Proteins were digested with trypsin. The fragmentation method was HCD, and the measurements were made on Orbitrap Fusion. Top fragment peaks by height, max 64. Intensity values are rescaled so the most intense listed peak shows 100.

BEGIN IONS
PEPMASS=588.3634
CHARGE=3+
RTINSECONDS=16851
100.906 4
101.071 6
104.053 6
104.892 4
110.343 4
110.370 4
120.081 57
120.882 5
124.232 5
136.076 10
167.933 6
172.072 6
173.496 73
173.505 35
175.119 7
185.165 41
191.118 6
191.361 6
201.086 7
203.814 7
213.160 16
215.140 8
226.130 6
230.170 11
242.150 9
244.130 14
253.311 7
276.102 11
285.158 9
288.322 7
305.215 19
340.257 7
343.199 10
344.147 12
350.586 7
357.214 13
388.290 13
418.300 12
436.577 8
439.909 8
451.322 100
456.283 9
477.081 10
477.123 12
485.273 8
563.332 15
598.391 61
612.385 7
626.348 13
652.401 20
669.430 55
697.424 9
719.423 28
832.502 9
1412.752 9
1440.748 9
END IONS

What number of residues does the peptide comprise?
Residue count: 14.

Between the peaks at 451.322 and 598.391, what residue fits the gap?
A difference of 147.069 is observed; it matches phenylalanine (F), residue mass 147.068.

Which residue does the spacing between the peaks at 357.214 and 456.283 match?
The gap comes to 99.069. The residue that fits is valine (V), residue mass 99.068.

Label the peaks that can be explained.
y1 451.322, y2 598.391, y3 669.430, y13²⁺ 832.502, b2 213.160, b4 357.214, b5 456.283, b7 697.424, y3-NH3 652.401, a2 185.165, GN internal 172.072, LQ internal 242.150, SGV internal 244.130, LGN internal 285.158, imm(Q) 101.071, imm(F) 120.081, cleaved tag 305.215

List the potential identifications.
1. VISGVLQLGNIAFK(tmtpro) | 99%

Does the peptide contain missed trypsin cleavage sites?
None.

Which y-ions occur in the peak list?
y1, y2, y3 and y13.